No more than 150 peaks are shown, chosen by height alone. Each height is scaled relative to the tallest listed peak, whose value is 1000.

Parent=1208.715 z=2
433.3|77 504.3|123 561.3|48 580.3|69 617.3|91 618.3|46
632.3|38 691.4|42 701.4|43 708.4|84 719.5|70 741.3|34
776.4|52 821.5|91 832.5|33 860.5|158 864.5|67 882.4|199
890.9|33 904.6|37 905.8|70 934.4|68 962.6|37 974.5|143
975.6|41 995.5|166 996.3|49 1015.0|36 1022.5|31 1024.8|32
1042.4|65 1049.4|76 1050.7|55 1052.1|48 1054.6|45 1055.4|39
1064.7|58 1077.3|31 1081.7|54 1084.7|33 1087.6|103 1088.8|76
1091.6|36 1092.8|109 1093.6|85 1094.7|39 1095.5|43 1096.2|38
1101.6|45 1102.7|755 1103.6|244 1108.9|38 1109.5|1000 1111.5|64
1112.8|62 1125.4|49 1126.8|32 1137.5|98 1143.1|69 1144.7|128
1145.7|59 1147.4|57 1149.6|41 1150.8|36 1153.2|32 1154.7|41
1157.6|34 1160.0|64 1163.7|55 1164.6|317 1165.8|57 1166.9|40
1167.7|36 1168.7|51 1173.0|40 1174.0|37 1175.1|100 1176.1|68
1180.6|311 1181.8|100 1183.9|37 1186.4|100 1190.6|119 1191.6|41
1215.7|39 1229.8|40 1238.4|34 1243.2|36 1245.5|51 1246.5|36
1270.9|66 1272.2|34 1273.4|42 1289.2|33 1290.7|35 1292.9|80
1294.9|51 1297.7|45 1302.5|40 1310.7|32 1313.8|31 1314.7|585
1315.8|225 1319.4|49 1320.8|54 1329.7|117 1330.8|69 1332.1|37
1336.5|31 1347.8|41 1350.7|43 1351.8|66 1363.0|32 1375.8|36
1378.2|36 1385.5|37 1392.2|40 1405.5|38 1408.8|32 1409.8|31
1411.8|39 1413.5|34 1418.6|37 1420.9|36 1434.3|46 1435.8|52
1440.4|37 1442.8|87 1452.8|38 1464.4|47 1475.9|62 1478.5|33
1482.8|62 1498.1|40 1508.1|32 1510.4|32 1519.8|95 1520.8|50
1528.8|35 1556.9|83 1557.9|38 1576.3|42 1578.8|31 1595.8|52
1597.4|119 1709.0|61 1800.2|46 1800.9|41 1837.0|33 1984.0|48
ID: [TMTpro]-QAIGWNINIPALLQEK[TMTpro] - 0.99
Chemical formula: C99[13C]14H184N24[15N]4O29
Theoretical neutral mass: 2415.4135 Da
Intensity explained: 31%
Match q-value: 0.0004
Precursor neutral mass: 2415.415 Da
Order not shown by the fragments: Q1-A2, G4-W5, E15-K16
Peak labels:
b2 504.3
y2 580.3
b3 617.3
b3 isotope 618.3
y3 708.4
y4 821.5
a5 832.5
b5 860.5
b6 974.5
b6 isotope 975.6
b7 1087.6
b7 isotope 1088.8
y7 1102.7
y7 isotope 1103.6
y8 1215.7
b9-NH3 1297.7
b9 1314.7
b9 isotope 1315.8
y9 1329.7
y9 isotope 1330.8
b10 1411.8
y10 1442.8
b11 1482.8
y11 1556.9
y11 isotope 1557.9
b12 1595.8
b13 1709.0
b14 1837.0

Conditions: The sample analysed here came from Homo sapiens. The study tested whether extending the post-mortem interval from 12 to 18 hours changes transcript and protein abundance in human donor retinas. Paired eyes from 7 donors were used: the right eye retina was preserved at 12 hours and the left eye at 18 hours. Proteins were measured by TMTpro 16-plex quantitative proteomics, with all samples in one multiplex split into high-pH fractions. Peptides were generated by digestion with trypsin. Mass spectrometer Orbitrap Eclipse, fragmentation CID. Fragment m/z values are accurate only to about 0.5.